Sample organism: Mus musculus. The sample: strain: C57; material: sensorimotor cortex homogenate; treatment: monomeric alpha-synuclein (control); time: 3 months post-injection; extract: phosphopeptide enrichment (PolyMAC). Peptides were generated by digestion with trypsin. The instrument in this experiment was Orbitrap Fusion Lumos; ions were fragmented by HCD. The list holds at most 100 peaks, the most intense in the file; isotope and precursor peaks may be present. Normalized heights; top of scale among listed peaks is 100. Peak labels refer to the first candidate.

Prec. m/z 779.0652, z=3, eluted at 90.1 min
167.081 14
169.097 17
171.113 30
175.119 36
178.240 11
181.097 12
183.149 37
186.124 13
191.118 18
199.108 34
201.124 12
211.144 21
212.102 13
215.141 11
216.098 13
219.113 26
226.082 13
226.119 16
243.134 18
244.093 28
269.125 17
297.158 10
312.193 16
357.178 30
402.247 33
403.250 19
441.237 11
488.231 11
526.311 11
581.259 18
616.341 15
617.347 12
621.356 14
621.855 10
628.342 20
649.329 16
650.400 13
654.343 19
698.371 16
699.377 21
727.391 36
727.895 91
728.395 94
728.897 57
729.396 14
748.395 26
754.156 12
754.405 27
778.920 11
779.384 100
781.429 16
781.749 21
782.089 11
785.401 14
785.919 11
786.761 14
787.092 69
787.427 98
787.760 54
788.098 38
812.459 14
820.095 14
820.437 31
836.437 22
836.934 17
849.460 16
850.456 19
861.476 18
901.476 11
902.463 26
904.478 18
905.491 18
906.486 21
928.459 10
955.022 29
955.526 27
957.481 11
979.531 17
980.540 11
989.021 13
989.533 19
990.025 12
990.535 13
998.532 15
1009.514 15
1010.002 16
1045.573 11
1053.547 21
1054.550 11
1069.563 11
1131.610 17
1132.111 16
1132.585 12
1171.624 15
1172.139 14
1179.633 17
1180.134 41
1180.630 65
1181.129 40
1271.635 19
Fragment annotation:
ion	m/z
y1+ +R	175.119
y6+	649.329
y7+ +V	748.395
y8+ +L	861.476
y9+ +H	998.532
y10+ +A	1069.563
y12+ +DS	1271.635
y16++	836.437
y19++ +SQM	1009.514
b2+ +FA	219.113
b15-H2O++	785.401
b19-H2O++	957.481
a2+	191.118
y16++ 13C	836.934
Possible peptides: {"FAVSQMSSLLDSAHLVASSTQR": "90%"}
PTMs: none; Formula: C99H163N29O34S; Cleavages seen: 10 of 21; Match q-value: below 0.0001; Source protein: AP-3 complex subunit delta-1 (Ap3d1, O54774); Location: 454-475; Taxon: Mus musculus